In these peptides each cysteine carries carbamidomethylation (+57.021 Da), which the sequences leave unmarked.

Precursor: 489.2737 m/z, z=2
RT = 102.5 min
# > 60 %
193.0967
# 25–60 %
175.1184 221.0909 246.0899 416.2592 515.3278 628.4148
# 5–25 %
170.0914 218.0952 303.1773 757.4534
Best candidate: GYELVLQR 99%
Mods: none; Elemental formula: C44H72N12O13; Calculated monoisotopic mass: 976.5342 Da; Explained intensity: 85%; Bond coverage: 6 of 7; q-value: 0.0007; Measured neutral mass: 976.533 Da; Order not fixed by the main ion series: G1-Y2
Annotated peaks:
193.10	a(2)
628.41	y(5)
221.09	b(2)
515.33	y(4)
416.26	y(3)
175.12	y(1)
757.45	y(6)
303.18	y(2)

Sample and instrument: Hand-picked colonies rinsed in filtered seawater, collected on 0.2 µm filters and flash frozen; SDS protein extraction, tube-gel trypsin digestion; 4 h C18 nanoLC gradient on a Q Exactive HF, MS1 m/z 380-1280, data-dependent acquisition. Conditions of this sample: organism: Trichodesmium; material: colonies of mixed morphology; setting: open ocean surface, subtropical Atlantic; extract: SDS protein extract, tryptic digest. The digest was prepared with trypsin. Instrument used: Q Exactive HF.